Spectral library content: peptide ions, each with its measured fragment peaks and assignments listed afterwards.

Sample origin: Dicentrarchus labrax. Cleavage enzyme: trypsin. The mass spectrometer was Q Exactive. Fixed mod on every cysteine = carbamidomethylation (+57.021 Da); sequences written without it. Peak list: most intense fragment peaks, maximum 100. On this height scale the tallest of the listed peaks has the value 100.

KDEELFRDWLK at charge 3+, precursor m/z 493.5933
102.055 | 6.1 = imm. E; 104.053 | 6.0; 110.072 | 15.3; 110.682 | 3.8; 115.087 | 5.8; 120.081 | 28.6 = imm. F;
129.066 | 6.4; 129.102 | 100.0 = y1-H2O; 130.065 | 33.0; 130.086 | 62.5 = y1-NH3; 130.091 | 4.3; 132.081 | 5.5;
133.061 | 4.9; 136.076 | 21.8; 143.118 | 4.7; 147.113 | 60.8 = y1; 157.061 | 3.2; 157.098 | 4.0;
157.134 | 3.4; 159.092 | 39.2 = imm. W; 169.061 | 8.1; 169.097 | 3.5; 171.149 | 5.2; 173.128 | 7.3;
175.119 | 11.6; 181.061 | 4.2; 182.129 | 3.4; 183.113 | 4.9; 183.149 | 4.3; 185.165 | 17.1;
186.087 | 14.7; 187.144 | 10.3; 199.180 | 3.3; 200.139 | 4.5; 201.123 | 8.6; 209.093 | 3.4;
213.160 | 5.4; 215.139 | 4.9; 217.082 | 14.4; 226.118 | 3.5 = b2-H2O; 227.102 | 5.5 = b2-NH3; 244.129 | 6.3 = b2;
244.165 | 3.3; 245.077 | 15.7; 248.160 | 4.2; 249.160 | 3.4; 251.103 | 8.8; 260.197 | 15.4 = y2;
261.156 | 3.2; 263.139 | 17.0; 272.176 | 6.5; 274.187 | 3.3; 288.204 | 5.2; 298.118 | 3.4;
374.119 | 8.7 = internal DEE; 392.669 | 5.1; 421.255 | 5.3; 435.188 | 5.8; 446.277 | 10.7 = y3; 458.190 | 6.2;
487.917 | 11.7 = p-NH3^3+; 489.281 | 6.0 = y7^2+; 503.318 | 8.8; 508.738 | 9.9 = b8-NH3^2+; 517.251 | 5.5 = b8^2+; 532.288 | 3.7 = internal LFRD;
587.779 | 3.9; 596.293 | 9.6; 602.277 | 4.8; 610.791 | 4.6; 616.402 | 7.3; 618.323 | 8.0 = y9^2+;
635.386 | 5.6; 653.336 | 3.2; 659.371 | 3.5; 660.377 | 3.7; 661.328 | 3.6; 675.838 | 25.9 = y10^2+;
690.372 | 3.5; 717.402 | 3.9 = y5; 720.388 | 4.8; 735.457 | 3.2; 772.453 | 6.1; 773.457 | 8.2;
785.390 | 5.5; 790.370 | 6.8; 802.479 | 10.9; 864.471 | 9.4 = y6; 905.402 | 21.5; 915.381 | 3.2;
960.495 | 3.3; 977.455 | 3.5; 977.554 | 3.9 = y7; 1016.468 | 5.1 = b8-NH3; 1064.482 | 4.0; 1091.476 | 11.5;
1106.600 | 4.2 = y8; 1176.564 | 5.6; 1204.554 | 8.9; 1223.590 | 3.2
Confidence: 99%

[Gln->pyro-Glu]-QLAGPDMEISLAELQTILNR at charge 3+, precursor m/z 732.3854
154.560 | 14.7; 172.747 | 17.5; 175.119 | 38.5 = y1; 197.128 | 22.9 = a2; 213.087 | 25.1 = internal PD; 225.123 | 21.0 = b2;
226.875 | 18.5; 247.111 | 58.8; 263.139 | 31.0; 270.108 | 49.8 = internal GPD; 289.161 | 45.1 = y2; 296.160 | 51.2 = b3;
303.807 | 22.0; 320.355 | 19.3; 341.146 | 27.0 = internal AGPD; 347.629 | 20.9; 352.282 | 18.7; 353.181 | 18.6 = b4;
402.246 | 51.9 = y3; 442.733 | 24.2; 473.168 | 33.6 = internal PDME; 515.329 | 35.4 = y4; 565.261 | 59.1 = b6; 616.378 | 100.0 = y5;
726.428 | 22.5 = y6-H2O; 744.432 | 98.9 = y6; 857.522 | 32.8 = y7; 873.360 | 19.0; 891.436 | 23.5; 969.884 | 23.9;
986.560 | 49.7 = y8; 1057.599 | 63.4 = y9; 1257.716 | 39.7 = y11; 1834.070 | 22.5
Confidence: 99%

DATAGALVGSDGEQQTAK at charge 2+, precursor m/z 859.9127
119.801 | 4.3; 124.797 | 3.9; 129.102 | 5.3 = y1-H2O; 132.729 | 3.8; 133.401 | 3.6; 137.777 | 4.6;
154.109 | 4.3; 159.076 | 4.7 = a2; 161.969 | 4.7; 173.092 | 4.6 = internal AT; 173.799 | 3.6; 187.071 | 9.0 = b2;
187.908 | 3.9; 200.103 | 7.3 = internal AGA; 218.150 | 5.9 = y2; 222.778 | 3.8; 230.113 | 5.9 = internal QT; 244.093 | 5.8;
270.109 | 19.8 = b3-H2O; 283.140 | 8.3 = internal QTA-H2O; 285.192 | 5.4; 288.119 | 10.7 = b3; 301.150 | 5.0 = internal QTA; 313.187 | 4.6 = internal AGAL;
315.129 | 9.0 = internal GEQ; 319.198 | 8.9 = y3; 327.166 | 4.2; 336.414 | 4.0; 341.145 | 15.7 = b4-H2O; 354.174 | 4.3;
370.174 | 6.9; 380.156 | 6.5; 381.139 | 5.1; 396.478 | 3.8; 398.167 | 14.0 = b5-H2O; 410.808 | 4.1;
411.440 | 4.5; 414.234 | 6.2; 416.178 | 7.4 = b5; 428.214 | 4.8; 429.245 | 5.9 = y4-H2O; 447.256 | 7.1 = y4;
469.204 | 22.6 = b6-H2O; 487.216 | 25.9 = b6; 542.786 | 4.9; 550.471 | 4.0; 555.279 | 6.6; 558.289 | 10.2 = y5-NH3;
561.753 | 4.1; 575.312 | 4.9 = y5; 582.287 | 9.4 = b7-H2O; 600.298 | 14.7 = b7; 642.280 | 4.8; 681.355 | 6.2 = b8-H2O;
761.380 | 21.4 = y7; 787.080 | 4.4; 876.408 | 12.3 = y8; 911.035 | 5.2; 963.436 | 11.4 = y9; 1002.448 | 10.4 = y10-H2O;
1003.439 | 8.2 = y10-NH3; 1020.459 | 100.0 = y10; 1101.516 | 7.5 = y11-H2O; 1119.529 | 53.6 = y11; 1206.919 | 5.0; 1214.593 | 5.7 = y12-H2O;
1232.610 | 20.0 = y12; 1283.698 | 4.7; 1303.647 | 5.9 = y13; 1360.670 | 7.6 = y14; 1362.683 | 9.1; 1391.175 | 5.0;
1630.713 | 4.6; 1647.985 | 5.1; 1771.026 | 6.4
Confidence: 99%